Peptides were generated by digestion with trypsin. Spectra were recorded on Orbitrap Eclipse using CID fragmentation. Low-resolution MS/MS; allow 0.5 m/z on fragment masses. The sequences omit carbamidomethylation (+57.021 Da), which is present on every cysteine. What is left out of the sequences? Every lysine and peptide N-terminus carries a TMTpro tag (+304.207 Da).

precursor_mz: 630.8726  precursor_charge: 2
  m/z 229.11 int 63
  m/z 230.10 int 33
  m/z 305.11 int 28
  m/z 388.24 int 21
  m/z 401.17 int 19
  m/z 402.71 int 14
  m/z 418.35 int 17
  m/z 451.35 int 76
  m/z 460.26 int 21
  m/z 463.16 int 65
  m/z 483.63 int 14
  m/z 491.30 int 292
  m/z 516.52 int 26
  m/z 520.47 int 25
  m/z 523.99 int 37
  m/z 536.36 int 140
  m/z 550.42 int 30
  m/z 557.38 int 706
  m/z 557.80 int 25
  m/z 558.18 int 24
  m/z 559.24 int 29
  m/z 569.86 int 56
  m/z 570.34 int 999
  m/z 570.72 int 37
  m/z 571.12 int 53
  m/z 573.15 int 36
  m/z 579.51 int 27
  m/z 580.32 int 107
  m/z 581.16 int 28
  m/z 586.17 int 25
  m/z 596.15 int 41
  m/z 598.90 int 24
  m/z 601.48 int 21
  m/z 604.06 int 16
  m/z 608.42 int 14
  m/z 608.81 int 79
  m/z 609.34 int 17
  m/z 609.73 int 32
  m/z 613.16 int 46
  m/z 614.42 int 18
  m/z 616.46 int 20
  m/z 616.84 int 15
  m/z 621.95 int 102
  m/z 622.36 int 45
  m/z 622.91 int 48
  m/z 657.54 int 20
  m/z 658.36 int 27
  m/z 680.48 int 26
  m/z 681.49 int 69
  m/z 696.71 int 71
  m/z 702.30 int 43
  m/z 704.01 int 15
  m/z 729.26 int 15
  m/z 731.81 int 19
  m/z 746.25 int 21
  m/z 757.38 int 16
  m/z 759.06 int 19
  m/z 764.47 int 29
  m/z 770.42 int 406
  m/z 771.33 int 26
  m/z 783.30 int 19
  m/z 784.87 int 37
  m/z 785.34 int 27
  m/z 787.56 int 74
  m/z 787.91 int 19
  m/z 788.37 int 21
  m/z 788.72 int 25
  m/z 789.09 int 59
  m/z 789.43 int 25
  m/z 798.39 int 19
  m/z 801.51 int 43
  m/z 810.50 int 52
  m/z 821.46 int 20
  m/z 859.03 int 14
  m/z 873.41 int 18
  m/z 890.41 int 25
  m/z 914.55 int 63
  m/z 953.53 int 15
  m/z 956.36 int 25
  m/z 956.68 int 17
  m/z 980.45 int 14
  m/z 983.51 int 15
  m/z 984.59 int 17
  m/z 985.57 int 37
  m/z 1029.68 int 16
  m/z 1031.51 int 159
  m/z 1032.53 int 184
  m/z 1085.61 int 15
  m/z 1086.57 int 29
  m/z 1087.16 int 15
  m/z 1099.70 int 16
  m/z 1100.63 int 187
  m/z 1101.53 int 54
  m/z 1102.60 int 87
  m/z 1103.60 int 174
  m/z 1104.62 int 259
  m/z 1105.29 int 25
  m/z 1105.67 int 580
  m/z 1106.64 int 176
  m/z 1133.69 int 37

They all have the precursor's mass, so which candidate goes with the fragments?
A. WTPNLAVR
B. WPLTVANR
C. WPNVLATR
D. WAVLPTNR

C; WPNVLATR. Match counts for b and y ions: 4 for A, 4 for B, 9 for C and 3 for D.

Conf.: fairly confident
Labelled peaks: 570.34 [b(2)-H2O+], 770.42 [y(7)+], 491.30 [b(1)+], 621.95 [precursor-H2O++], 914.55 [b(5)+], 702.30 [b(3)+], 801.51 [b(4)+], 985.57 [b(6)+], 1086.57 [b(7)+], 559.24 [y(5)+], 771.33 [y(7)+ iso1], 460.26 [y(4)+]